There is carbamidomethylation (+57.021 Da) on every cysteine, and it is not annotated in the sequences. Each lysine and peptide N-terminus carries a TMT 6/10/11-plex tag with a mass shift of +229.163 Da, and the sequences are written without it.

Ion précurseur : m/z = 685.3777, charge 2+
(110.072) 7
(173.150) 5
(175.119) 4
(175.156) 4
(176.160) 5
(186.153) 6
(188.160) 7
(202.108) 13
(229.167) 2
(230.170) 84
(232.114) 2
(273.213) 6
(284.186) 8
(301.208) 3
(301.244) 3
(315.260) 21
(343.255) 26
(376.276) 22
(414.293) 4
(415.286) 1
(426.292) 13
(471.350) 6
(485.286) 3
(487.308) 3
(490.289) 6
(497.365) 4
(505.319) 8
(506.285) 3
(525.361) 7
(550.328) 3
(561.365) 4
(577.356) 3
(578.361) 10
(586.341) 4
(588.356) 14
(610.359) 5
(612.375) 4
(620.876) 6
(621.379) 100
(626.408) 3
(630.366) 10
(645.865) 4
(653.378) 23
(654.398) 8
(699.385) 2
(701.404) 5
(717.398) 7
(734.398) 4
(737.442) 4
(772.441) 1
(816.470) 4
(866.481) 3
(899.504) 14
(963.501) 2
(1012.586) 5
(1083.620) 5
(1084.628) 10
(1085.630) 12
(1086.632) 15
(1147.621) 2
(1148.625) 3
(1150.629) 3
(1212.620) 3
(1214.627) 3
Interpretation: LM(diox)VEMEK, 0.75
Precursor neutral mass: 1368.741 Da
Identified fragments:
(110.072) 7 (?)
(173.150) 5 (?)
(175.119) 4 (?)
(175.156) 4 (?)
(176.160) 5 (?)
(186.153) 6 (?)
(188.160) 7 (?)
(202.108) 13 (?)
(229.167) 2 (?)
(230.170) 84 (intact tag)
(232.114) 2 (?)
(273.213) 6 (?)
(284.186) 8 (?)
(301.208) 3 (?)
(301.244) 3 (?)
(315.260) 21 (a1)
(343.255) 26 (b1)
(376.276) 22 (y1)
(414.293) 4 (?)
(415.286) 1 (?)
(426.292) 13 (?)
(471.350) 6 (?)
(485.286) 3 (?)
(487.308) 3 (y2-H2O)
(490.289) 6 (?)
(497.365) 4 (?)
(505.319) 8 (y2)
(506.285) 3 (b2)
(525.361) 7 (?)
(550.328) 3 (?)
(561.365) 4 (?)
(577.356) 3 (a3)
(578.361) 10 (?)
(586.341) 4 (?)
(588.356) 14 (?)
(610.359) 5 (?)
(612.375) 4 (?)
(620.876) 6 (?)
(621.379) 100 (?)
(626.408) 3 (?)
(630.366) 10 (?)
(645.865) 4 (?)
(653.378) 23 (?)
(654.398) 8 (?)
(699.385) 2 (?)
(701.404) 5 (?)
(717.398) 7 (?)
(734.398) 4 (b4)
(737.442) 4 (?)
(772.441) 1 (?)
(816.470) 4 (?)
(866.481) 3 (?)
(899.504) 14 (?)
(963.501) 2 (?)
(1012.586) 5 (?)
(1083.620) 5 (?)
(1084.628) 10 (?)
(1085.630) 12 (?)
(1086.632) 15 (?)
(1147.621) 2 (?)
(1148.625) 3 (?)
(1150.629) 3 (?)
(1212.620) 3 (?)
(1214.627) 3 (?)

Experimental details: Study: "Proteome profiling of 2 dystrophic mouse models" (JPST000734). The sample material stems from Mus musculus. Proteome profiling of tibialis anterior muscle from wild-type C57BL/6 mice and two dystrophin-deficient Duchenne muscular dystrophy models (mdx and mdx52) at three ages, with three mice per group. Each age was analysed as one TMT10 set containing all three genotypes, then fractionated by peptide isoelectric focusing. The peptides result from digestion with trypsin. Mass spectrometer: Q Exactive. Fragmentation method: HCD.